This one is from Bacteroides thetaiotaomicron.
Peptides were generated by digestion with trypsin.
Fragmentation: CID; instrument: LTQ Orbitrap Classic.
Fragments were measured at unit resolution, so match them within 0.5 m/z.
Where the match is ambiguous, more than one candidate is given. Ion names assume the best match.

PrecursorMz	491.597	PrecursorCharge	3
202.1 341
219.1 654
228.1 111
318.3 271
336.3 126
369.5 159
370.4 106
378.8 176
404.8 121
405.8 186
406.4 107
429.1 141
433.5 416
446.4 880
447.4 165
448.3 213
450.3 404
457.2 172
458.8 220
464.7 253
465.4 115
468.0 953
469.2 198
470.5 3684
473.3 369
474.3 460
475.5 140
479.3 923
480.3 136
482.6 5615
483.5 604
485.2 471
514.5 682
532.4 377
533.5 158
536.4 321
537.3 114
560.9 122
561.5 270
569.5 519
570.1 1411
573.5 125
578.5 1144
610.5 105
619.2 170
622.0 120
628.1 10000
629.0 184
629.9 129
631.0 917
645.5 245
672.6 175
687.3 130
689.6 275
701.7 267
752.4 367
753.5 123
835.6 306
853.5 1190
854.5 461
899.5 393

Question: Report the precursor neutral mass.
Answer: Mass (neutral) 1471.769 Da, computed as (m/z − 1.00728) × 3.

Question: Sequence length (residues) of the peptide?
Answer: Peptide length = 13 residues.

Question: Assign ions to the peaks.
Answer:
561.5: y5
689.6: y6
899.5: y8
450.3: y8^2
578.5: y10^2
628.1: y11^2
701.7: y12^2
468.0: y12^3
219.1: b2
318.3: b3
446.4: y4 or b4

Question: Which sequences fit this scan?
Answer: AM[Oxidation]VQKPLQDGLEK (0.99)

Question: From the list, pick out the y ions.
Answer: y5, y6, y8, y10, y11 and y12.

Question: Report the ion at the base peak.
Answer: The ion y11^2 gives the peak at m/z 628.1; it corresponds to the last 11 residues (VQKPLQDGLEK), charge 2+.